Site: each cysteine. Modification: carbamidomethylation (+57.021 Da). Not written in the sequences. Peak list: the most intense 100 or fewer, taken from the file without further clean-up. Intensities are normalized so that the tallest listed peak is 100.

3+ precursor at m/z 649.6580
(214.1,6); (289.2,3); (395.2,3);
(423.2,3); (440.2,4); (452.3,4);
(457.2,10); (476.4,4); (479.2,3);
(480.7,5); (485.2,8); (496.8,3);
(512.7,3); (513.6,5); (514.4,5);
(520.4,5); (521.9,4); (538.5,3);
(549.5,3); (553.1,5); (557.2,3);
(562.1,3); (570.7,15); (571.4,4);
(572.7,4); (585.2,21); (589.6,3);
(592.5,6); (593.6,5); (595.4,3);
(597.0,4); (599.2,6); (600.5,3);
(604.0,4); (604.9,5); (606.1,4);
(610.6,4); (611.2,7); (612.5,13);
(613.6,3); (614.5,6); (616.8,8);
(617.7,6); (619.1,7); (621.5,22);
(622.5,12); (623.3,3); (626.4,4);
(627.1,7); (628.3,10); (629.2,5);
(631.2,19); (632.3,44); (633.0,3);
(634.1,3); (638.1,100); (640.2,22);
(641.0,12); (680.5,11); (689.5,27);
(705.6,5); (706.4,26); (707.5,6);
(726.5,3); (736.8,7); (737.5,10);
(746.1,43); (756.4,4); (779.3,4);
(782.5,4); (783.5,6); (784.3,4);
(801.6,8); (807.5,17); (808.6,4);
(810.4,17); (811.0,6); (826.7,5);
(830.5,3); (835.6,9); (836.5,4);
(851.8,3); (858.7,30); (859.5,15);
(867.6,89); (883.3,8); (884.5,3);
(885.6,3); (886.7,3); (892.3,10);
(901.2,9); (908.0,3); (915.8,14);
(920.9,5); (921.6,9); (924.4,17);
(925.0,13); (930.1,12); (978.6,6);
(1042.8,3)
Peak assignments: y4 at 520.4 | y6 at 706.4 | y7 at 807.5 | y8 at 921.6 | y9 at 978.6 | y13++ at 746.1 | y14++ at 810.4 | y15++ at 867.6 | y16++ at 924.4 | b4 at 457.2 | b6 at 726.5 | b11++ at 621.5 | b16++ at 901.2 | y5-NH3 at 632.3 | y12-H2O++ at 680.5 | y15-H2O++ at 858.7 | b11-H2O++ at 612.5 | b15-H2O++ at 835.6 | y12++ or y6-NH3 at 689.5 | y6 M+1 at 707.5 | y7 M+1 at 808.6
Candidate: VNNEIRQDGNTGEM[+15.9949]ILK, high
PTMs: oxidation on M14
Chemical formula: C79H135N25O30S
Monoisotopic mass: 1945.9527 Da
Bonds covered: 11 of 16
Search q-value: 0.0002
Source protein: Uncharacterized protein SAV0968 (SAV0968, Q99VC2)
Measured neutral mass: 1945.952 Da
Stretches of unproven order: I5-R6, Q7-D8, G12-E13, M14-L16

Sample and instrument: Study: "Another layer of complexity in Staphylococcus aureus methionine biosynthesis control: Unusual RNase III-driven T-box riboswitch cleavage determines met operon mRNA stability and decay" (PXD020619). The sample material stems from Staphylococcus aureus subsp. aureus str. Newman. Conditions of this sample: strain: Newman; material: cells; medium: chemically defined medium without methionine; treatment: methionine addition after methionine deprivation; dose: 10 mM methionine; time: 60 min after methionine addition; method: Orbitrap Elite, label-free. Proteolytic enzyme: trypsin. The technique used to fragment the peptides was CID. Low-resolution MS/MS; allow 0.5 m/z on fragment masses.